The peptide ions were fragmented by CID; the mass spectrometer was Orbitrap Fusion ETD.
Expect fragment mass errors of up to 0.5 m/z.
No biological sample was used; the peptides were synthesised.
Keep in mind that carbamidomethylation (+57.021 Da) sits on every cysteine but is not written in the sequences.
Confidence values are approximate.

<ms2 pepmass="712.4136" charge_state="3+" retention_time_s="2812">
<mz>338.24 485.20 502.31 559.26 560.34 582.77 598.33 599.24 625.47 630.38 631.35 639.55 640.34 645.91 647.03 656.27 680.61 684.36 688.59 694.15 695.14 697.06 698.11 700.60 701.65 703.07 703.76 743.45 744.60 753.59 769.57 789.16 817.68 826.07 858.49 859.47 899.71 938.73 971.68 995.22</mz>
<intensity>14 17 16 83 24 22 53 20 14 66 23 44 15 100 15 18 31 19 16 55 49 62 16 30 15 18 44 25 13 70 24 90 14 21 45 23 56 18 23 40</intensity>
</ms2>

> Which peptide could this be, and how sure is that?
1) SLHFLPKLEVLDLAGNQLK: 0.99

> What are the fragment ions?
645.91 y17^3+; 789.16 b14^2+; 559.26 y5; 753.59 b13^2+; 630.38 y6; 697.06 b12^2+; 899.71 y16^2+; 598.33 b5; 858.49 y8; 639.55 b11^2+; 995.22 b18^2+; 743.45 y7; 560.34 y5 M+1; 769.57 y14^2+; 859.47 y8 M+1; 631.35 y6 M+1; 971.68 y9; 582.77 b10^2+; 826.07 y15^2+; 599.24 b5 M+1; 938.73 b17^2+; 485.20 b4; 502.31 y4; 338.24 b3; 744.60 y7 M+1

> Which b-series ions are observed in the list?
b3, b4, b5, b10, b11, b12, b13, b14, b17 and b18.

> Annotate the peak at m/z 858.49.
Peak at m/z 858.49, assigned y8: the last 8 residues (DLAGNQLK), charge 1+.

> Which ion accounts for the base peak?
What appears at m/z 645.91 is y17^3+, namely the last 17 residues (HFLPKLEVLDLAGNQLK), charge 3+.

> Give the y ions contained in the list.
y4, y5, y6, y7, y8, y9, y14, y15, y16 and y17.